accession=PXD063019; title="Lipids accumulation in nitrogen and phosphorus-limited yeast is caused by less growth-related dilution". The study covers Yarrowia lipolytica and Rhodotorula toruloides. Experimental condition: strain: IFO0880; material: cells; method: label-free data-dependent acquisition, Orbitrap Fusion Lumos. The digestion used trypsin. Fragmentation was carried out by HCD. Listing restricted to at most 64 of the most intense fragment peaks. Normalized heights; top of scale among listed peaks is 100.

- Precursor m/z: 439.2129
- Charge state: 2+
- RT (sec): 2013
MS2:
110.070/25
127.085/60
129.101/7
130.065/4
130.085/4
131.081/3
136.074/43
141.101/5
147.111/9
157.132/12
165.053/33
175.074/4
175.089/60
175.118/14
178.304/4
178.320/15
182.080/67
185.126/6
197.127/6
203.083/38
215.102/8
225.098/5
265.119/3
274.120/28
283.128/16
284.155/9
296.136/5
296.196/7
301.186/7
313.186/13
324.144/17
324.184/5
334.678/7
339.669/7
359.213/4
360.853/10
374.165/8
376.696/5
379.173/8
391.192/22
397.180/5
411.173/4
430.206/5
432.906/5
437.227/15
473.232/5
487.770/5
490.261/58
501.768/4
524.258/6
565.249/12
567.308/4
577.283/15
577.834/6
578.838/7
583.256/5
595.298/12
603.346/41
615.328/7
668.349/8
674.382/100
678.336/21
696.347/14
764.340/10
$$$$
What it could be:
1. IWHSATY | fairly high
PTMs: none
Chemical formula: C42H56N10O11
Monoisotopic mass: 876.4130 Da
Error: -2.0 ppm
Share of listed intensity explained: 29%
Residues the ladder does not order: W2-H3
What each peak is: y1 182.080, y2 283.128, y6 764.340, b3 437.227, b4 524.258, b5 595.298, b6 696.347, y2-H2O 265.119, b5-H2O 577.283, b6-H2O 678.336, b6-H2O 2+ 339.669, a6 668.349, parent-H2O 2+ 430.206, HSA internal 296.136, HSAT internal 397.180, WHS internal 411.173, imm H 110.070, imm Y 136.074